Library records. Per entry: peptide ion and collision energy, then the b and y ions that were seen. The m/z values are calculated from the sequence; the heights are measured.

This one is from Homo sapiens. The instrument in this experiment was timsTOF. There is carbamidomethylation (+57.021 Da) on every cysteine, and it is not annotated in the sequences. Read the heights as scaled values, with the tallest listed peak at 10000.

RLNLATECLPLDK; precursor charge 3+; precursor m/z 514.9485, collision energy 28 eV
384.235 | 7949 "b3";
472.277 | 5898 "y4";
497.319 | 4529 "b4";
568.357 | 4700 "b5";
580.305 | 6069 "y10++";
585.361 | 8120 "y5";
669.404 | 10000 "b6";
745.391 | 4187 "y6";
874.434 | 5298 "y7";
958.477 | 2051 "b8"

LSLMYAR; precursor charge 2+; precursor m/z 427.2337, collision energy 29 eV
201.123 | 3064 "b2";
409.219 | 7036 "y3";
540.260 | 6162 "y4";
653.344 | 4714 "y5";
679.348 | 3098 "b6";
740.376 | 10000 "y6"

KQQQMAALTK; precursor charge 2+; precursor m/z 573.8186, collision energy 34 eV
257.161 | 2983 "b2";
361.245 | 5000 "y3";
432.282 | 5566 "y4";
513.278 | 5322 "b4";
634.359 | 5405 "y6";
715.356 | 3792 "b6";
786.393 | 7500 "b7";
890.476 | 10000 "y8";
899.477 | 5728 "b8";
1000.524 | 2903 "b9";
1018.535 | 4275 "y9"

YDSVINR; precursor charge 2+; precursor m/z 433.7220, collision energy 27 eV
279.098 | 3076 "b2";
366.130 | 7925 "b3";
402.246 | 6924 "y3";
501.314 | 5308 "y4";
578.282 | 7075 "b5";
588.346 | 9077 "y5";
703.373 | 10000 "y6"

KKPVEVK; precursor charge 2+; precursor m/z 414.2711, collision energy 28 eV
257.197 | 10000 "b2";
375.224 | 9116 "y3";
474.292 | 5586 "y4";
571.345 | 8335 "y5";
582.361 | 6963 "b5";
699.440 | 6079 "y6"

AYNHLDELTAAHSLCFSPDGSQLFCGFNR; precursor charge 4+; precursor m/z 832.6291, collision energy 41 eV
436.230 | 5029 "y3";
486.210 | 2034 "b4";
493.252 | 10000 "y4";
599.294 | 3389 "b5";
600.288 | 3389 "b11++";
653.282 | 4407 "y5";
699.317 | 5083 "y12++";
712.334 | 4634 "b13++";
714.321 | 2373 "b6";
768.876 | 3784 "b14++";
800.351 | 7852 "y6";
843.363 | 565 "b7";
848.891 | 2034 "b15++";
913.435 | 2937 "y7";
922.425 | 3843 "b16++";
965.941 | 5142 "b17++";
1041.493 | 3108 "y8";
1057.495 | 2429 "b9";
1071.981 | 2373 "b19++";
1128.532 | 565 "b10";
1136.007 | 2881 "y20++";
1144.008 | 7173 "b21++";
1185.547 | 1978 "y10";
1186.531 | 2993 "y21++";
1199.569 | 5933 "b11";
1336.628 | 1694 "b12";
1397.627 | 1017 "y12";
1423.660 | 2317 "b13"